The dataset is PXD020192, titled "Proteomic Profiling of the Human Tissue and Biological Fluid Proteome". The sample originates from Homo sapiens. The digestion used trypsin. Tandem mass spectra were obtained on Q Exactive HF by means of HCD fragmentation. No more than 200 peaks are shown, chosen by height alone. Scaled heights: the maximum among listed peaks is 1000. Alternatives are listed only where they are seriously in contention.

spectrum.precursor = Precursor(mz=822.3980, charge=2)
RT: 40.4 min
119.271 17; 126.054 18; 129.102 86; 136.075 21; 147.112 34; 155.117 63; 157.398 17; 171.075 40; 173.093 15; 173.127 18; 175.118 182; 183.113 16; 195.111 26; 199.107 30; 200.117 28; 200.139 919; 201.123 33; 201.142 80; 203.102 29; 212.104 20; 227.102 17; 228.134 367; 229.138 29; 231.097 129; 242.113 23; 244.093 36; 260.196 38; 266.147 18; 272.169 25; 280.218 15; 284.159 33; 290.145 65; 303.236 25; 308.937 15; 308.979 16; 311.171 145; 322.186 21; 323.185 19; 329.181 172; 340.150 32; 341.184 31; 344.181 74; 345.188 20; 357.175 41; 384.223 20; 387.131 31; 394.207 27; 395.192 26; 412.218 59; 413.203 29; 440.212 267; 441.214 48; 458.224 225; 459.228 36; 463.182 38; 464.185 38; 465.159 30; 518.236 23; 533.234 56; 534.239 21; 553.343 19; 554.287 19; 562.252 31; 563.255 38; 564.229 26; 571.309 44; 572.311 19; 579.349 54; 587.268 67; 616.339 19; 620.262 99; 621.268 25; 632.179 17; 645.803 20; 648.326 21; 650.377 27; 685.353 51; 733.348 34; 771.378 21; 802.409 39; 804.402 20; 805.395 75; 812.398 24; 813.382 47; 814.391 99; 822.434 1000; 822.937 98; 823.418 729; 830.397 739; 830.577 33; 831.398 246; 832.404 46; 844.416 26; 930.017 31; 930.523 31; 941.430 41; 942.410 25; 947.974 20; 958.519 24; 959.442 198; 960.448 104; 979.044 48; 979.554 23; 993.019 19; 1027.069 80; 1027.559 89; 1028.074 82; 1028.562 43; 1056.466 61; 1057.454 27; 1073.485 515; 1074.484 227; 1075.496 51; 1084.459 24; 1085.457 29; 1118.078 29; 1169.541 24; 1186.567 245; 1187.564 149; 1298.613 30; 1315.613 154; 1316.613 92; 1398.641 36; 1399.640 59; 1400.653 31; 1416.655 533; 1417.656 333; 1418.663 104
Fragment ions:
mz,ion
173.127,int(VT-CO)
175.118,y1
183.113,int(VT-H2O)
199.107,int(EP-CO)
200.139,a2
201.123,int(VT)
201.142,a2 M+1
203.102,int(TE-CO)
227.102,int(EP)
228.134,b2
229.138,b2 M+1
231.097,int(TE)
244.093,int(NE)
290.145,y2
311.171,b3-H2O
329.181,b3
344.181,int(TEL)
357.175,int(ELN)
412.218,int(PLSN)
440.212,b4-H2O
441.214,b4-H2O M+1
458.224,b4
459.228,b4 M+1
533.234,y4
534.239,y4 M+1
571.309,b5
572.311,b5 M+1
620.262,y5
621.268,y5 M+1
685.353,b6
733.348,y6
813.382,precursor-H2O^2
814.391,b7
830.397,y7
831.398,y7 M+1
832.404,y7 M+2
941.430,y8-H2O
942.410,y8-NH3
959.442,y8
960.448,y8 M+1
1056.466,y9-NH3
1073.485,y9
1074.484,y9 M+1
1075.496,y9 M+2
1169.541,y10-NH3
1186.567,y10
1187.564,y10 M+1
1315.613,y11
1316.613,y11 M+1
1398.641,y12-H2O
1399.640,y12-NH3
1400.653,y12-NH3 M+1
1416.655,y12
1417.656,y12 M+1
1418.663,y12 M+2
ID: (+57.02)-AVTELNEPLSNEDR (confidence 0.70)
Precursor neutral mass: 1642.781 Da